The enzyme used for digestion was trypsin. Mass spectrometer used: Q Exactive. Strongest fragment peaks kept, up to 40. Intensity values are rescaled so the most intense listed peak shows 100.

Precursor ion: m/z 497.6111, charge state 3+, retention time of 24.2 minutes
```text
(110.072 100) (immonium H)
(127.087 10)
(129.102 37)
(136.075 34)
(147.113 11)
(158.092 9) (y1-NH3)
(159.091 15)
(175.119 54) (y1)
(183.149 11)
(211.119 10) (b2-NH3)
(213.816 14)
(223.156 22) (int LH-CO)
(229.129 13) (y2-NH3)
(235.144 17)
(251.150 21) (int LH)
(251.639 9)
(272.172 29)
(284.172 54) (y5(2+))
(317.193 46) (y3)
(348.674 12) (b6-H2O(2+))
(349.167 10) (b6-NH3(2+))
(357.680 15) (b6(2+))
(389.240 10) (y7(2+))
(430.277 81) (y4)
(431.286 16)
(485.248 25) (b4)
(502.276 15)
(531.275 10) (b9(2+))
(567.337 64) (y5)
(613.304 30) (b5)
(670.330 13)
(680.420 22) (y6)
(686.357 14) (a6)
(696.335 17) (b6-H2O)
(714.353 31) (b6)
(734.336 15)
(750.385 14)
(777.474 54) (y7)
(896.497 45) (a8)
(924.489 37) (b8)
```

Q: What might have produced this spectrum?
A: AREQQTPLHIAAR
Confidence: 0.99

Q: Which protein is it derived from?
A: Ankyrin (DPMN_032706, A0A9D4RKC4), residues 472 to 484.

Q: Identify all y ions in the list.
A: y1, y3, y4, y5, y6 and y7.

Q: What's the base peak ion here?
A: m/z 110.072 represents immonium H, namely the immonium ion of histidine.